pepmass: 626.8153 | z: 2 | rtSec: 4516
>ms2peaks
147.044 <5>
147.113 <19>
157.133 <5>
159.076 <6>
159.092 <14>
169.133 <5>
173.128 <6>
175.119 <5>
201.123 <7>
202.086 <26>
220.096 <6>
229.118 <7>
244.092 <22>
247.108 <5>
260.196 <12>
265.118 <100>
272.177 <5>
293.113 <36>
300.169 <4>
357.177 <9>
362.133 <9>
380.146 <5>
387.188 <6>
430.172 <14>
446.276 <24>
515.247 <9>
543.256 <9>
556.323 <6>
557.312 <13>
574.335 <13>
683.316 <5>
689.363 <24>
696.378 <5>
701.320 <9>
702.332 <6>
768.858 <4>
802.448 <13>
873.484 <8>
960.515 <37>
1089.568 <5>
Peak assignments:
147.113 → y1 +K
260.196 → y2 +L
446.276 → y3 +W
574.335 → y4 +Q
689.363 → y5 +D
802.448 → y6 +I
873.484 → y7 +A
960.515 → y8 +S
1089.568 → y9 +E
293.113 → b2 +YE
380.146 → b3 +S
556.323 → y4-H2O
557.312 → y4-NH3
362.133 → b3-H2O
265.118 → a2
159.076 → int. SA
201.123 → int. ID-CO
229.118 → int. ID
244.092 → int. DQ
272.177 → int. WL-CO
300.169 → int. WL
357.177 → int. IDQ
387.188 → int. SAID
430.172 → int. DQW
543.256 → int. IDQW
159.092 → W immonium
Best candidate: YESAIDQWLK
Conf.: 99%
Competing matches: none close
Modified residues: none
Calculated mass: 1251.6136 Da
Precursor mass error: +2.0 ppm
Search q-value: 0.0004
Stretches of unproven order: none

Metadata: The analysed material came from Equus caballus. Cleaved with trypsin. The technique used to fragment the peptides was HCD.